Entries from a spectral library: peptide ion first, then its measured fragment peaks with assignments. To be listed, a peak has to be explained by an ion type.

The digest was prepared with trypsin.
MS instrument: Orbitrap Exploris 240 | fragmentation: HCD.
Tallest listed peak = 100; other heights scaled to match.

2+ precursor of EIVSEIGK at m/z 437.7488
102.055 48 a1
129.102 48 y1-H2O
130.086 18 y1-NH3
147.114 31 y1
187.108 19 y2-NH3
204.135 46 y2
215.139 100 a2
225.124 28 b2-H2O
243.134 18 b2
317.217 33 y3
446.265 15 y4
533.293 74 y5
632.362 53 y6
Confidence: confident

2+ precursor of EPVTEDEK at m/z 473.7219
102.055 14 a1
129.102 78 y1-H2O
130.087 18 y1-NH3
147.113 57 y1
199.109 8 a2
209.092 67 b2-H2O
258.145 34 y2-H2O
276.155 44 y2
346.127 13 internal TED
391.183 31 y3
409.205 11 y7²⁺
502.209 9 y4-H2O
520.227 26 y4
603.260 10 y5-H2O
621.273 100 y5
702.327 8 y6-H2O
720.339 48 y6
Confidence: confident